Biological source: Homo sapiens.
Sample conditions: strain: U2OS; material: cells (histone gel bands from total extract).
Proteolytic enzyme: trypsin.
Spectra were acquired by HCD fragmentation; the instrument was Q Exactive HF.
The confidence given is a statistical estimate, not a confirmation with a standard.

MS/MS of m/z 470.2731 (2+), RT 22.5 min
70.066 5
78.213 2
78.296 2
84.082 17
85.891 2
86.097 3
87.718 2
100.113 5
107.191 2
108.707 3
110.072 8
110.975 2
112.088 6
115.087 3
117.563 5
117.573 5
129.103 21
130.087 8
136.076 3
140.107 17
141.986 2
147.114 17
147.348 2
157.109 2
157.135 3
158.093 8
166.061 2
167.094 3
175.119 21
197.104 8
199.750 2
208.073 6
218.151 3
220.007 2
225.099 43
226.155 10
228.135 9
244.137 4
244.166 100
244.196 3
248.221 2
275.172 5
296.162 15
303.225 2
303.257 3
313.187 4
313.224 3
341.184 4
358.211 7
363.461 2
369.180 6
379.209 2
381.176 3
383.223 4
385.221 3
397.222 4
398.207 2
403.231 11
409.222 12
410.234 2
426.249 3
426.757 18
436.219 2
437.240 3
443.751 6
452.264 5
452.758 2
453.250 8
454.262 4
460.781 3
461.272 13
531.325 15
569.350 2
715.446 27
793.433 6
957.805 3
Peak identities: 147.114 y1, 218.151 y2, 275.172 y3, 403.231 y5, 531.325 y6, 715.446 y7, 426.757 y8^2+, 225.099 b2, 409.222 b3, 793.433 b8, 397.222 b8^2+, 129.103 y1-18, 130.087 y1-17, 197.104 a2, 461.272 p-18^2+, 84.082 immonium K-17, 110.072 immonium H
Best hit: SHK[+56.0262]KGAGAK, probability 90%
Molecular formula: C40H70N14O12 | Theoretical neutral mass: 938.5298 Da | Precursor error: +2.0 ppm | Matched intensity: 40% | Bonds covered: 7 of 8 | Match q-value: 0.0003 | Protein: Histone H1.10 (H1-10, Q92522) | Organism: Homo sapiens | Precursor neutral mass: 938.532 Da